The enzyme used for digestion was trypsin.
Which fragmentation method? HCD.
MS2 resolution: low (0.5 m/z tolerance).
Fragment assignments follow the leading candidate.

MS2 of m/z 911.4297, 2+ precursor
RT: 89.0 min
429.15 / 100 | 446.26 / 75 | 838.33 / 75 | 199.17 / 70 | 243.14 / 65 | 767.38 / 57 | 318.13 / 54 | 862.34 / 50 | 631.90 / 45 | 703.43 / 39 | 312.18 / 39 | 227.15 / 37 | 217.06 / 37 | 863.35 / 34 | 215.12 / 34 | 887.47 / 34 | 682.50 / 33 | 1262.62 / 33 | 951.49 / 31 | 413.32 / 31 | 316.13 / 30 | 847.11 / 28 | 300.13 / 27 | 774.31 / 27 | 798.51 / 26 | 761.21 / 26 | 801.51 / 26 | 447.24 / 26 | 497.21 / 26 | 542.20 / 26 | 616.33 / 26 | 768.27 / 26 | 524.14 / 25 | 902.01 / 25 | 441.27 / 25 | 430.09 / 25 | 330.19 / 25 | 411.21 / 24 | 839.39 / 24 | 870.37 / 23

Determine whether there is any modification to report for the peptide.
Yes. Reportable: oxidation on M13.

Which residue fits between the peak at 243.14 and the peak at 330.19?
That is a gap of 87.05, so it matches serine (S) (residue mass 87.03).

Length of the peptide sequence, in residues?
Residue count: 17.

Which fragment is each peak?
446.26 is y4; 767.38 is y7; 838.33 is y8; 951.49 is y9; 1262.62 is y12; 631.90 is y12^2; 682.50 is y13^2; 243.14 is b2; 330.19 is b3; 312.18 is b3-H2O; 441.27 is b4-H2O; 542.20 is b5-H2O; 215.12 is a2; 447.24 is y4 13C; 768.27 is y7 13C; 839.39 is y8 13C

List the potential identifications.
IESETPVDLASSM(ox)PSSR [0.99]

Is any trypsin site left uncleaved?
Zero.

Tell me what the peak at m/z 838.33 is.
The peak at m/z 838.33 comes from y8, that is, the last 8 residues (ASSMPSSR), charge 1+.